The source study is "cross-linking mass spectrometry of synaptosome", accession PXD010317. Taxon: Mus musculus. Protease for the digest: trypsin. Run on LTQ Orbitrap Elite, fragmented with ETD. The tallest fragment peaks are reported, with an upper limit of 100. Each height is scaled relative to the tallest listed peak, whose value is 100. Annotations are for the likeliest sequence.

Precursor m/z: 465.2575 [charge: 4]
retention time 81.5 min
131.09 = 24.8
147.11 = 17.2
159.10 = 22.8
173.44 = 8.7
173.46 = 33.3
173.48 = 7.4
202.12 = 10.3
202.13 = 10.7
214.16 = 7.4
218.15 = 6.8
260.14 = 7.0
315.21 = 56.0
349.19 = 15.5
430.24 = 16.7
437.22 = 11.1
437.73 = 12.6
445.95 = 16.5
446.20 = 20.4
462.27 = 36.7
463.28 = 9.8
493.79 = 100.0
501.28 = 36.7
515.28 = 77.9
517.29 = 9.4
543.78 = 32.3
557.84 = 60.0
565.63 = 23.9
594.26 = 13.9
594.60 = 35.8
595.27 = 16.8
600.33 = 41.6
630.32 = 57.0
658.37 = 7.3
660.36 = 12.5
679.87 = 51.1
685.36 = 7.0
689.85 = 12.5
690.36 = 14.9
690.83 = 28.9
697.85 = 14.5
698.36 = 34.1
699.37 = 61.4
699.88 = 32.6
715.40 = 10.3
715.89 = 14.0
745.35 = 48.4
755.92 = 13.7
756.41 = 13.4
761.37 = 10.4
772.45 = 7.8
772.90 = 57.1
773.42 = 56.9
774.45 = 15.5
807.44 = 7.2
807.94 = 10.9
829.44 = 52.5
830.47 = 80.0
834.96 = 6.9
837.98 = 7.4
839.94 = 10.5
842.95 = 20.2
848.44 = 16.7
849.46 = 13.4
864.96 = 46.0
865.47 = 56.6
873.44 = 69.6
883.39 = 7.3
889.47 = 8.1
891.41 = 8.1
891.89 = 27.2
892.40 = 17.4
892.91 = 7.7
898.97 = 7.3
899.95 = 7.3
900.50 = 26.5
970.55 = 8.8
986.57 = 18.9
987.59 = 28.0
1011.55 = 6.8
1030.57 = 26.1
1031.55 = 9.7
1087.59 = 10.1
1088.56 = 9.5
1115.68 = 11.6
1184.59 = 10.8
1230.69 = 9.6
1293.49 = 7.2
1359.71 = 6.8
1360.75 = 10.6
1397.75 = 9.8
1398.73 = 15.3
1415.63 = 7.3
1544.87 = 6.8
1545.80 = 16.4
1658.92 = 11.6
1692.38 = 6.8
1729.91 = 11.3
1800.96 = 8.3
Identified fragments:
ion	m/z
z(1)+	131.09
y(1)+	147.11
c(2)+	202.12
z(2)+	202.13
y(2)+	218.15
z(3)+	315.21
c(3)+	349.19
z(4)+	430.24
z(8)++	437.22
c(4)+	462.27
c(9)++	493.79
z(5)+	501.28
z(9)++	515.28
y(5)+	517.29
z(10)++	543.78
c(10)++	557.84
z(11)++	600.33
z(6)+	630.32
c(6)+	660.36
c(12)++	679.87
z(13)++	699.37
c(13)++	715.40
c(13)++ M+1	715.89
z(7)+	745.35
z(14)++	755.92
y(7)+	761.37
c(7)-H+	772.45
c(14)++	772.90
c(15)++	829.44
c(8)+	830.47
c(16)++	864.96
z(8)+	873.44
c(9)+	986.57
z(13)+	1397.75
z(15)+H+	1658.92
Possible sequences:
1) SPFITPIGRKDEADLAK	high, 99%
Modifications: none | Molecular formula: C83H136N22O26 | Monoisotopic mass: 1856.9996 Da | Mass error: +0.7 ppm | Source protein: ATP-dependent RNA helicase DHX29 (Dhx29, Q6PGC1) | Observed mass: 1857.001 Da | Stretches of unproven order: S1-P2, T5-P6